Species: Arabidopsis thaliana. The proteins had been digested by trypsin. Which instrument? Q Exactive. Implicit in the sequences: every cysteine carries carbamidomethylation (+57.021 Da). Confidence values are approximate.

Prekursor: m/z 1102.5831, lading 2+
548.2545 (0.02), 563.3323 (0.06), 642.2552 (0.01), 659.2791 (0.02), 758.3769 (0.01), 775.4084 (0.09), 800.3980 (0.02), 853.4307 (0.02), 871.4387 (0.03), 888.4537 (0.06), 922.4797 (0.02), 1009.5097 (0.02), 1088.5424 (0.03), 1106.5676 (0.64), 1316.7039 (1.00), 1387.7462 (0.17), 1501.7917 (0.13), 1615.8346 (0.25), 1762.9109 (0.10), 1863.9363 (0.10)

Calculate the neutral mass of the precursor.
Take the m/z, subtract 1.00728, multiply what remains by 2, and you get 2203.152 Da.

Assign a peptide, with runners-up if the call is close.
VLQTFNNAPIPSFPDQLFR, probability 99%

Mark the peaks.
y(4) (563.3323), y(6)-NH3 (758.3769), y(6) (775.4084), b(7)-NH3 (800.3980), b(8)-NH3 (871.4387), b(8) (888.4537), y(7) (922.4797), y(8) (1009.5097), y(9)-H2O (1088.5424), y(9) (1106.5676), y(11) (1316.7039), y(12) (1387.7462), y(13) (1501.7917), y(14) (1615.8346), y(15) (1762.9109), y(16) (1863.9363)

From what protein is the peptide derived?
Polyadenylate-binding protein RBP45B (RBP45B, Q9SAB3), residues 119 to 137; it is shared, with other genes numbering 1.

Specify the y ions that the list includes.
y4, y6, y7, y8, y9, y11, y12, y13, y14, y15 and y16.

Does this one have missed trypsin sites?
There are none.